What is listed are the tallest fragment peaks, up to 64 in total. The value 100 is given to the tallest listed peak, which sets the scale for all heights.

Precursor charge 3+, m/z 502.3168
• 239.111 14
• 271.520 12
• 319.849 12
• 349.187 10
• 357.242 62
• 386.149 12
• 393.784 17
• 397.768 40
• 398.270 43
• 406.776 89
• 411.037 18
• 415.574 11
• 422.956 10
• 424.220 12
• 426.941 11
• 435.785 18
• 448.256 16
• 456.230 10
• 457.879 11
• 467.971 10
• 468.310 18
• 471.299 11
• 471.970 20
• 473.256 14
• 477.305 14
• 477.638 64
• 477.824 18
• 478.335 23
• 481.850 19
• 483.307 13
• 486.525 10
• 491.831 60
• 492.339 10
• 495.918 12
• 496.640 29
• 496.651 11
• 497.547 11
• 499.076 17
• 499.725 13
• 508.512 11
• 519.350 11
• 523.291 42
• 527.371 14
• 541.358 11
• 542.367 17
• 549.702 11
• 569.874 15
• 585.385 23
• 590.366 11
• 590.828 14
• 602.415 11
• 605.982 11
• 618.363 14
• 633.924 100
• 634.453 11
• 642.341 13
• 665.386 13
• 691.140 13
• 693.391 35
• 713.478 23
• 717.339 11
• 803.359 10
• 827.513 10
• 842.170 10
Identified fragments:
- 349.187: y3-H2O+
- 357.242: b6++
- 397.768: b7-H2O++
- 398.270: b7-NH3++
- 406.776: b7++
- 424.220: y4+
- 448.256: int. VGKY
- 491.831: b9++
- 496.640: precursor-NH3+++
- 523.291: y5+
- 541.358: b10++
- 569.874: b11++
- 585.385: b5+
- 633.924: b12++
- 693.391: y7+
- 713.478: b6+
Proposed peptides:
1) AKRTKKVGIVGKYG [0.99]
Modified residues: none | Error: +2.4 ppm | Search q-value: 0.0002 | Protein: Large ribosomal subunit protein eL43 (Rpl37a, P61514) | Neutral mass: 1503.929 Da | Residues whose order the peaks leave open: A1-K5, G8-I9, Y13-G14

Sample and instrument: The material is from Mus musculus. Experimental condition: material: pancreas; extract: endogenous peptide extract. No enzymatic digestion preceded the measurement of these peptides. Run on timsTOF HT.